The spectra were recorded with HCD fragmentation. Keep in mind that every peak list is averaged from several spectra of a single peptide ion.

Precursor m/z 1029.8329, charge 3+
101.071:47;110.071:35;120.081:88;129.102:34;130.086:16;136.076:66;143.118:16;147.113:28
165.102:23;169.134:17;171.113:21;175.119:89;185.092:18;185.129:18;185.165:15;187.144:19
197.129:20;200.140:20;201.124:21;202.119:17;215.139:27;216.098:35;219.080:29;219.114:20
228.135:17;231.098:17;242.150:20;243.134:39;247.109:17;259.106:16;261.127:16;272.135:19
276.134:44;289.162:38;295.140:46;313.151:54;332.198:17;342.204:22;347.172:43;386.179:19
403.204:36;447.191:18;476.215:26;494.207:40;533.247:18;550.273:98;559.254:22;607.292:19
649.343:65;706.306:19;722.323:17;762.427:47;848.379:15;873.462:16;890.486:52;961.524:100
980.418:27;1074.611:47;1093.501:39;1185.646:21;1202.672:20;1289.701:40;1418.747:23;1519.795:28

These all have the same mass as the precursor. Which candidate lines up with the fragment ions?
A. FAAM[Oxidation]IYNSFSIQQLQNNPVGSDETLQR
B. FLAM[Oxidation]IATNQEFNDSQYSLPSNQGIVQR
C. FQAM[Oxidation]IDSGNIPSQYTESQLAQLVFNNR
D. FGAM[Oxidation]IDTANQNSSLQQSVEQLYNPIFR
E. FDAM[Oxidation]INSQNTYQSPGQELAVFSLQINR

Answer: C

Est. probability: 0.99
Peak labels: 101.07 = Imm-Q; 120.08 = Imm-F; 136.08 = Imm-Y; 175.12 = y1; 185.09 = internal PS; 185.13 = internal LA; 200.14 = internal NI-CO; 216.10 = internal SQ; 219.08 = internal AM[Oxidation]; 228.14 = internal NI; 231.10 = internal TE; 242.15 = internal QL; 259.11 = b2-NH3; 261.13 = internal M[Oxidation]I; 272.14 = y2-NH3; 276.13 = b2; 289.16 = y2; 295.14 = internal PSQ-H2O; 313.15 = internal PSQ; 347.17 = b3; 386.18 = y3-NH3; 403.20 = y3; 447.19 = internal AM[Oxidation]ID; 476.22 = internal PSQY; 494.21 = b4; 533.25 = y4-NH3; 550.27 = y4; 607.29 = b5; 649.34 = y5; 706.31 = internal PSQYTE; 722.32 = b6; 762.43 = y6; 873.46 = y7-NH3; 890.49 = y7; 961.52 = y8; 980.42 = b9; 1074.61 = y9; 1093.50 = b10; 1185.65 = y10-NH3; 1202.67 = y10; 1289.70 = y11; 1418.75 = y12; 1519.80 = y13